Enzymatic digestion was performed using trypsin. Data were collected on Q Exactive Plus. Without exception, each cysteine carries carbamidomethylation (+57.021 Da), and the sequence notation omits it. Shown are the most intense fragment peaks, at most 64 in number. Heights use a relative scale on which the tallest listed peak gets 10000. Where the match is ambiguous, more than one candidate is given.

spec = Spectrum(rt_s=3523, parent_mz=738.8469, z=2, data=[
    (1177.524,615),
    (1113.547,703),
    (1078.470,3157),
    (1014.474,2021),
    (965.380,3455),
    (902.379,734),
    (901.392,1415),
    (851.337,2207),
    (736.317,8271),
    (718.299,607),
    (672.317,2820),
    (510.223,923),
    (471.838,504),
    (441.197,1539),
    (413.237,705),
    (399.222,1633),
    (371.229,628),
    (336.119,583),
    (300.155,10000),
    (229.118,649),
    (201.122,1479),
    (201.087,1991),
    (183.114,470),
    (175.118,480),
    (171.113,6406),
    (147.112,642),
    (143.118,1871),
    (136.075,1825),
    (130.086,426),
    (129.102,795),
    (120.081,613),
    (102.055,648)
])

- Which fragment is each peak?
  {"y1": 147.11, "y4": 510.22, "y6": 736.32, "y7": 851.34, "y8": 965.38, "y9": 1078.47, "y10": 1177.52, "b2": 171.11, "b3": 300.16, "b4": 399.22, "y1-H2O": 129.10, "y1-NH3": 130.09, "y6-CH4SO": 672.32, "y6-H2O": 718.30, "y8-CH4SO": 901.39, "y9-CH4SO": 1014.47, "a2": 143.12, "a4": 371.23, "internal AE": 201.09, "internal EV-CO": 201.12, "internal EV": 229.12, "internal AEVL": 413.24, "imm E": 102.06}

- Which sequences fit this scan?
  VAEVLNDPESM[+15.9949]EK
Certainty: secure, 99%
Runners-up: none in contention